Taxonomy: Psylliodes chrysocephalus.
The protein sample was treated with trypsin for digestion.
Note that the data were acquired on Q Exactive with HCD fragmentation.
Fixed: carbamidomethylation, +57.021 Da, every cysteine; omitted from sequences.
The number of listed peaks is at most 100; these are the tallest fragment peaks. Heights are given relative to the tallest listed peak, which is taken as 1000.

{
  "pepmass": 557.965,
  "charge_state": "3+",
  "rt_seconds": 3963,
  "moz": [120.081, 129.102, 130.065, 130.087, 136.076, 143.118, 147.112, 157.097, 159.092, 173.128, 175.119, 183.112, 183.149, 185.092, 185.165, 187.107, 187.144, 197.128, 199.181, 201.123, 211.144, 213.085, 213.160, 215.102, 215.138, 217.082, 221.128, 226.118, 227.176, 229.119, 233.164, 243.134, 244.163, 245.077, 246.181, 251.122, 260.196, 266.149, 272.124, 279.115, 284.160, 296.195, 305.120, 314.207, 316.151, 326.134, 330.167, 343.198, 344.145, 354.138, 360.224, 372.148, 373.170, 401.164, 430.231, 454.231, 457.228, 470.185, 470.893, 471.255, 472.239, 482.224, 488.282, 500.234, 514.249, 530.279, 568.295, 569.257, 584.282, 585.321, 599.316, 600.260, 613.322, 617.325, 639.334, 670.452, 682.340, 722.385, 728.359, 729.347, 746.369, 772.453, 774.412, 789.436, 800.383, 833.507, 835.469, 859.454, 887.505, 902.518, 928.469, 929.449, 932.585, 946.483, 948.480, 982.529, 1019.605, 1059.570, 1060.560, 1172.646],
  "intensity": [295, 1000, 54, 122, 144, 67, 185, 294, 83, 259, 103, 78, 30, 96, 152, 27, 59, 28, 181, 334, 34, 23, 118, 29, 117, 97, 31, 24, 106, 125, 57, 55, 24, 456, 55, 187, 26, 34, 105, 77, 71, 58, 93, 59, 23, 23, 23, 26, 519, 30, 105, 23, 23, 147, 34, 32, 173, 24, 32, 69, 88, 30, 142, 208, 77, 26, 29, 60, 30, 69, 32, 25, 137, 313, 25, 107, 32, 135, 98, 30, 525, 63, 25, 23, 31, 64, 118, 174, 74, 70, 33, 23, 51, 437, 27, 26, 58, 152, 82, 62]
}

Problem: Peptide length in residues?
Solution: 15 residues long.

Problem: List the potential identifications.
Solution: GVDEVIISLEEQNVK [99%]

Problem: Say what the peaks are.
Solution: 129.10 = a2; 130.09 = y1-NH3; 147.11 = y1; 157.10 = b2; 173.13 = IS-CO internal; 183.11 = IS-H2O internal; 185.17 = VI-CO internal; 187.11 = VD-CO internal; 199.18 = II-CO internal; 201.12 = IS internal; 213.16 = VI internal; 215.10 = VD internal; 215.14 = LE-CO internal; 217.08 = DE-CO internal; 227.18 = II internal; 229.12 = EV internal; 243.13 = LE internal; 245.08 = DE internal; 246.18 = y2; 272.12 = b3; 296.20 = IIS-H2O internal; 314.21 = IIS internal; 326.13 = VDE-H2O internal; 330.17 = SLE internal; 343.20 = y3-NH3; 344.15 = VDE internal; 360.22 = y3; 373.17 = a4; 401.16 = b4; 430.23 = y7^2; 457.23 = DEVI internal; 471.26 = y4-NH3; 472.24 = a5; 482.22 = b5-H2O; 488.28 = y4; 500.23 = b5; 585.32 = a6; 599.32 = y5-H2O; 613.32 = b6; 617.33 = y5; 728.36 = y6-H2O; 729.35 = y6-NH3; 746.37 = y6; 859.45 = y7; 928.47 = y8-H2O; 929.45 = y8-NH3; 946.48 = y8; 1059.57 = y9; 1172.65 = y10

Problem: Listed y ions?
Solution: y1, y2, y3, y4, y5, y6, y7, y8, y9 and y10.

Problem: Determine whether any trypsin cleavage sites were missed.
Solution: Zero.